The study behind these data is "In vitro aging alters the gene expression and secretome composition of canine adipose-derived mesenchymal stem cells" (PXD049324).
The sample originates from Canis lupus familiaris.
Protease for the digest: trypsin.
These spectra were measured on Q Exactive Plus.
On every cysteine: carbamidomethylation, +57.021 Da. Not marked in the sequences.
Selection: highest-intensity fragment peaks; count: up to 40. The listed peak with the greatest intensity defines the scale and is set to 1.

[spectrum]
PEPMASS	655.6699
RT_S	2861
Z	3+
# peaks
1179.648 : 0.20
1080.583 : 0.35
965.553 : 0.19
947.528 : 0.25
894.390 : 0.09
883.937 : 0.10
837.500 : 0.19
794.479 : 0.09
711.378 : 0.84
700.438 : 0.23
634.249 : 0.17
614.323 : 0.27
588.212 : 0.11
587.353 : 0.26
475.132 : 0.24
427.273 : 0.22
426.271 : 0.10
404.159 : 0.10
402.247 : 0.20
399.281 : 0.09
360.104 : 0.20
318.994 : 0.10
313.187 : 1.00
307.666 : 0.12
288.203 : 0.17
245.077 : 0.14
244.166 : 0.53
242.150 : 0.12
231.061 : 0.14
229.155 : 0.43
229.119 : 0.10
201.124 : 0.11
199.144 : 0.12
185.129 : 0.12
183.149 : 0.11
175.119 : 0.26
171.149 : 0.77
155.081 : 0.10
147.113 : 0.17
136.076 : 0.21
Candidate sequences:
- VVDDEDLVDQHLIGELR	99%
Mods: none
Molecular formula: C84H137N23O31
Monoisotopic mass: 1963.9851 Da
Precursor error: +1.4 ppm
Matched intensity: 35%
Bond coverage: 9 of 16
Order not shown by the fragments: D3-L7, I13-E15
Labelled peaks:
m/z 175.119: y1+
m/z 288.203: y2+
m/z 587.353: y5+
m/z 700.438: y6+
m/z 837.500: y7+
m/z 965.553: y8+
m/z 1080.583: y9+
m/z 1179.648: y10+
m/z 883.937: y15++
m/z 199.144: b2+
m/z 171.149: a2+
m/z 360.104: internal DDE
m/z 475.132: internal DDED